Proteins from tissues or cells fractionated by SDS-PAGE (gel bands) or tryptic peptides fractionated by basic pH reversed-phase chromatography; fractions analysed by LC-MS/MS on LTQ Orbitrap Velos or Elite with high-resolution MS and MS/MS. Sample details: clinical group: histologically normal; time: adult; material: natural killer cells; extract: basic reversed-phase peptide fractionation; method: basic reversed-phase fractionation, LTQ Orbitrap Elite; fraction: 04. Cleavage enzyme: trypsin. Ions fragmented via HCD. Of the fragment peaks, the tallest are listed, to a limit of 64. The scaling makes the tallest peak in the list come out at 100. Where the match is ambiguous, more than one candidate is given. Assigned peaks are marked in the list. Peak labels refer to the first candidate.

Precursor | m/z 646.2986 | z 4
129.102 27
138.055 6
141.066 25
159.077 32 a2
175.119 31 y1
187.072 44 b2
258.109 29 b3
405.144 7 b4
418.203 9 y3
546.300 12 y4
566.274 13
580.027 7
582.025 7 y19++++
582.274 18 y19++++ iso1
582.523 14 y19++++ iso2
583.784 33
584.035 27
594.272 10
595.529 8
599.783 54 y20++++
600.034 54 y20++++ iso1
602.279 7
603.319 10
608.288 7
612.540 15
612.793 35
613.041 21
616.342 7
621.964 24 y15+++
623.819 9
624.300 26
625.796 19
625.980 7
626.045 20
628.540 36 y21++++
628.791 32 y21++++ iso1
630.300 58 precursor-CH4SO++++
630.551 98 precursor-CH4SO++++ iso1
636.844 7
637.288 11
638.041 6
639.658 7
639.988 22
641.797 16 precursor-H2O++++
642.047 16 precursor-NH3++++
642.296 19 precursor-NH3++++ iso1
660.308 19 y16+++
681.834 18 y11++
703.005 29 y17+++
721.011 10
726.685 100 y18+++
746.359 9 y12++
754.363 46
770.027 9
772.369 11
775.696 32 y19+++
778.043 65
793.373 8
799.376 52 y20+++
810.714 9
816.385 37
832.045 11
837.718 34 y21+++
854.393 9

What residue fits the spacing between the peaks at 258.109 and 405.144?
The gap is 147.035, which matches methionine (M) with oxidation, residue mass 147.035.

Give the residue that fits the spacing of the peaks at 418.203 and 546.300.
The peaks are 128.097 apart, matching lysine (K) with residue mass 128.095.

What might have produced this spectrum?
ADAM(ox)AKDRSEEERTTEAEKNER
Reliability: 0.99